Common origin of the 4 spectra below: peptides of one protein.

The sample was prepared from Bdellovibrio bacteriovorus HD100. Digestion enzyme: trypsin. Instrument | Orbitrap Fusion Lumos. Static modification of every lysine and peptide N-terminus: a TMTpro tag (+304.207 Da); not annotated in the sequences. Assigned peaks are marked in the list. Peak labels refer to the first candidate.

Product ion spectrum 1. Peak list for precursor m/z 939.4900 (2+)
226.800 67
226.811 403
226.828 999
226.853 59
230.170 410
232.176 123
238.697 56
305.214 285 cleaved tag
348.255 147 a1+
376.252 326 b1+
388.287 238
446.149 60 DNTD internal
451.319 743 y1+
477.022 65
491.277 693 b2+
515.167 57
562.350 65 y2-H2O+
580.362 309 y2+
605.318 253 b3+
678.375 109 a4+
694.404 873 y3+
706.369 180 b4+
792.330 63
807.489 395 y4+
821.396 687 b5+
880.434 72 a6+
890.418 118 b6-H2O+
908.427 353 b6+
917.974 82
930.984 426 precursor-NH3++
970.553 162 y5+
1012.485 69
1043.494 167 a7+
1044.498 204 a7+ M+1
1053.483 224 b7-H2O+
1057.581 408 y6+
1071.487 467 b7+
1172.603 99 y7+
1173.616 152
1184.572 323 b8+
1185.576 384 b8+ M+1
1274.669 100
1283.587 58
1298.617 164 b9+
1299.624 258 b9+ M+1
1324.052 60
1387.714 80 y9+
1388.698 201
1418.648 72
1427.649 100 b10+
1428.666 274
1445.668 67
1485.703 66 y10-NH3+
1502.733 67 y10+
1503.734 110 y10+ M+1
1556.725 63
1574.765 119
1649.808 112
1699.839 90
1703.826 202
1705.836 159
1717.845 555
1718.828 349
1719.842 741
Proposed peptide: ADNTDSYINEK (99%)

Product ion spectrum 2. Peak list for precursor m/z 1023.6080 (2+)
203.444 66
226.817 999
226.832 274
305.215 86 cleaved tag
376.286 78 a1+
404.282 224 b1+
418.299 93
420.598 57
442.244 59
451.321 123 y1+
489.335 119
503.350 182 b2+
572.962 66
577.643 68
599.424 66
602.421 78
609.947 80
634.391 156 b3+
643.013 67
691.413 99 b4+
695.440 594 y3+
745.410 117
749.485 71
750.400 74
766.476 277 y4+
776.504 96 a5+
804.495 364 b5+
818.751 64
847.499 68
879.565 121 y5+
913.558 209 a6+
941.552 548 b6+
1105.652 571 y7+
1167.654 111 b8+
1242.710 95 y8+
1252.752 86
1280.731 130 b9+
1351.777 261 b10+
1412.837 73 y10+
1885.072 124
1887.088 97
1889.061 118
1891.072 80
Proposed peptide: VVMGLHPEIAPFK (99%)

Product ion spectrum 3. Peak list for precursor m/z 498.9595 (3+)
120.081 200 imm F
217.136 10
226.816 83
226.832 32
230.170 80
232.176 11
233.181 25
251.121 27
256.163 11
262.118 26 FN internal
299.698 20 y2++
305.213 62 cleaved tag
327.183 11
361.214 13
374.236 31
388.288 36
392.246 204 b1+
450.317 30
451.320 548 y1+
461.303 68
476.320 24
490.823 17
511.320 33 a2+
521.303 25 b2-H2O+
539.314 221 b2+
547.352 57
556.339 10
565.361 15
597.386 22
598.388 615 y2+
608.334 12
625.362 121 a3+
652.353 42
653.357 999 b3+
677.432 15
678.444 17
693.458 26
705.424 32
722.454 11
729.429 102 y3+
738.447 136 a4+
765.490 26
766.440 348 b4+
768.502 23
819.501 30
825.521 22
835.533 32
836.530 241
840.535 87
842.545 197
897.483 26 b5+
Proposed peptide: SFNLMFK (99%)

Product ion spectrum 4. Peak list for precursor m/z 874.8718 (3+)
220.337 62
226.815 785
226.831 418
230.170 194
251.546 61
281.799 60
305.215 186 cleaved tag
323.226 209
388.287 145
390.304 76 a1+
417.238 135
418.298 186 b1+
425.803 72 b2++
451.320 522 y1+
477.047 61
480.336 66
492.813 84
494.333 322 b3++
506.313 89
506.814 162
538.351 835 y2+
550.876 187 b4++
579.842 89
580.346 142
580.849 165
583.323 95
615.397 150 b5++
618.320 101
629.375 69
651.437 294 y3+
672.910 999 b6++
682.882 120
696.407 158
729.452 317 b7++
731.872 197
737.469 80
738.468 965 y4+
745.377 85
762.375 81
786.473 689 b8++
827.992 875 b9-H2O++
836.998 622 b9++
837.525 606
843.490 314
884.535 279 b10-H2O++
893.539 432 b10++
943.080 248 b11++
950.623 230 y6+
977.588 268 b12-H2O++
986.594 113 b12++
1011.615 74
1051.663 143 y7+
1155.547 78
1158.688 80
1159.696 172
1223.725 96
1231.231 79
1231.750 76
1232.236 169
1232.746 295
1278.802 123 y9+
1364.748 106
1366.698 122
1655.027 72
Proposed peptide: IKHLEDLNTLVSLSK (99%)

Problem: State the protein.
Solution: Glycine--tRNA ligase (glyQS, Q6MNT9).

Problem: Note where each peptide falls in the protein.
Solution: IKHLEDLNTLVSLSK (3-17), ADNTDSYINEK (102-112), SFNLMFK (127-133), VVMGLHPEIAPFK (338-350).

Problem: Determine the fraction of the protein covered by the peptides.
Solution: They cover 46 of 446 residues (10%).